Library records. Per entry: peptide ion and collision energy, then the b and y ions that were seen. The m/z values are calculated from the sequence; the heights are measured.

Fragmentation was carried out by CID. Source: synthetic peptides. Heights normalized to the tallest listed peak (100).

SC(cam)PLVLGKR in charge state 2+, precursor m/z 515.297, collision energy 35
175.119 [3] y1
237.163 [1] y4^2
248.070 [21] b2
286.698 [1] y5^2
303.214 [1] y2
343.240 [1] y6^2
345.123 [1] b3
360.235 [9] y3
391.766 [78] y7^2
428.241 [1] b8^2
458.207 [13] b4
471.781 [7] y8^2
473.319 [15] y4
557.275 [5] b5
572.388 [13] y5
670.359 [3] b6
685.472 [4] y6
727.381 [1] b7
782.525 [100] y7
855.476 [1] b8

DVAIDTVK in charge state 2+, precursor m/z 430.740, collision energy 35
147.113 [3] y1
215.103 [32] b2
246.181 [3] y2
286.140 [11] b3
288.174 [3] y5^2
323.692 [1] y6^2
347.229 [2] y3
373.226 [2] y7^2
399.224 [8] b4
462.256 [13] y4
514.251 [2] b5
575.340 [23] y5
615.298 [1] b6
646.377 [100] y6
714.367 [2] b7
745.445 [1] y7

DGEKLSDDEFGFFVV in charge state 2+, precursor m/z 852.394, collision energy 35
302.098 [1] b3
364.223 [7] y3
430.193 [4] b4
495.207 [1] b9^2
511.292 [1] y4
543.277 [6] b5
568.313 [4] y5
597.251 [1] b11^2
630.309 [4] b6
670.786 [19] b12^2
701.848 [1] y12^2
715.381 [10] y6
744.320 [78] b13^2
745.336 [14] b7
766.369 [2] y13^2
793.854 [100] b14^2
844.424 [1] y7
860.363 [2] b8
959.451 [2] y8
989.406 [14] b9
1074.478 [4] y9
1136.474 [17] b10
1161.510 [4] y10
1193.496 [7] b11
1274.594 [3] y11
1340.564 [35] b12
1487.633 [18] b13

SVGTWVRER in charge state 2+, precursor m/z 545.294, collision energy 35
175.119 [65] y1
187.108 [28] b2
244.129 [7] b3
280.169 [3] y4^2
304.162 [21] y2
345.177 [13] b4
373.209 [17] y5^2
393.716 [1] b7^2
423.733 [15] y6^2
452.243 [86] y7^2
458.238 [4] b8^2
460.263 [13] y3
501.778 [25] y8^2
531.256 [3] b5
559.331 [8] y4
630.325 [2] b6
745.410 [15] y5
786.426 [19] b7
846.458 [2] y6
903.480 [16] y7
915.468 [100] b8

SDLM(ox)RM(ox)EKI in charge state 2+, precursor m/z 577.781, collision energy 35
203.066 [1] b2
260.197 [7] y2
316.150 [5] b3
383.665 [2] b6^2
389.239 [2] y3
420.209 [7] y6^2
448.186 [7] b7^2
463.186 [5] b4
476.751 [100] y7^2
512.234 [21] b8^2
534.265 [3] y8^2
536.275 [2] y4
619.287 [3] b5
692.376 [4] y5
766.322 [8] b6
839.411 [2] y6
895.365 [32] b7
952.495 [1] y7
1023.460 [1] b8